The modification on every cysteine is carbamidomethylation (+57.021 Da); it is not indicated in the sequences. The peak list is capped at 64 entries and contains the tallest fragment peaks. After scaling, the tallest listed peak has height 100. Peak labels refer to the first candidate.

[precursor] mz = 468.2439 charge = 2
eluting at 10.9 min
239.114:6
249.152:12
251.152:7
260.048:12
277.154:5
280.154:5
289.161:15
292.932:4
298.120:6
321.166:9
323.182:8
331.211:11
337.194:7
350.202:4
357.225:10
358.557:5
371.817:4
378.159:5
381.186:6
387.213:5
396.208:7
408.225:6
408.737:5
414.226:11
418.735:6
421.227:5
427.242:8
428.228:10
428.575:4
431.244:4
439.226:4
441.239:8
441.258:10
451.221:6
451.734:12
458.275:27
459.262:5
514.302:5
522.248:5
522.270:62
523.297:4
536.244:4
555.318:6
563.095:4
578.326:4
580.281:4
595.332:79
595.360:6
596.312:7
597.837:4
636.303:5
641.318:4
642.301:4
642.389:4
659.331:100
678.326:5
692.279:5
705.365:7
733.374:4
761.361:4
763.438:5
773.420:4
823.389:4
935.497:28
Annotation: y5 (659.331), y5-CH4SO (595.332), y4 (522.270), y4-CH4SO (458.275), y3-CH4SO (357.225), y5-H2O²⁺ (321.166), b3-H2O (396.208), b6²⁺ (381.186), y3 (421.227), b2 (277.154), y5-NH3 (642.301), a6 (733.374), y5-H2O (641.318), b6 (761.361)
Hits:
1. YLHTM(+15.99)VR, 95%
Modified residues: oxidation on M5
Calculated mass: 934.4695 Da
Share of listed intensity explained: 49%
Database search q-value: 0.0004
Taxon: Brucella abortus

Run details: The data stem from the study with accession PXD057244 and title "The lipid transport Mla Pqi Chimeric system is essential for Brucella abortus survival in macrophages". The analysed material came from Brucella abortus. Sample details: material: cell lysate; extract: Strep-tag affinity pull-down of MpcA (MagStrep XT beads). Protein digestion was performed with trypsin. Measured on timsTOF Pro.